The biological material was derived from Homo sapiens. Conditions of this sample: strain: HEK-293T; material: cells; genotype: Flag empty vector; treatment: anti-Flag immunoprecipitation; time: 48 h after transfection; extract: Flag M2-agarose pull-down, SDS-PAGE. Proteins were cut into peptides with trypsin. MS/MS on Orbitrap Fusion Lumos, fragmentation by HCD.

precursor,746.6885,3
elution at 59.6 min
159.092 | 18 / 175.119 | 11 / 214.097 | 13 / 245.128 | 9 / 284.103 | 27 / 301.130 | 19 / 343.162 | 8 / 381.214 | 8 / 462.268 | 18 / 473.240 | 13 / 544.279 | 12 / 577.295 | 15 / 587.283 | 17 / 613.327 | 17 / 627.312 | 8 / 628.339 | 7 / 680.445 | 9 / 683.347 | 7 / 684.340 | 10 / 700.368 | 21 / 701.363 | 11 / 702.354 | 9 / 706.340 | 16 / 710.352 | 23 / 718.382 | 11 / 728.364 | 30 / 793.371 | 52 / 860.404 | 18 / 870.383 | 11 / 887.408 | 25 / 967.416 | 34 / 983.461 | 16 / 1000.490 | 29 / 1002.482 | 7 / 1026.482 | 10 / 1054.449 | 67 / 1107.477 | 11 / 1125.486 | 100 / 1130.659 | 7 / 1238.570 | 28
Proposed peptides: {"WNPFIDNIIASC(+71.04)SEDTSVR": 0.90}
Mods: propionamide on C12
Elemental formula: C97H148N26O33S
Calculated monoisotopic mass: 2237.0423 Da
Precursor mass error: +0.6 ppm
Backbone bonds with an ion: 12 of 18
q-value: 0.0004
From protein: Coronin-2B (CORO2B, Q9UQ03)
Position in protein: 95-113
Species: Homo sapiens
Order taken from the database: P3-N7, T16-V18
What each peak is:
159.092 → imm W
175.119 → y1+
245.128 → PF internal
284.103 → b2-NH3+
301.130 → b2+
343.162 → IDN internal
462.268 → y4+
473.240 → PFID internal
577.295 → y5+
587.283 → PFIDN internal
700.368 → PFIDNI internal
706.340 → y6+
793.371 → y7+
870.383 → b7-NH3+
887.408 → b7+
967.416 → y8+
983.461 → b8-NH3+
1000.490 → b8+
1026.482 → y18++
1054.449 → y9+
1107.477 → y10-H2O+
1125.486 → y10+
1238.570 → y11+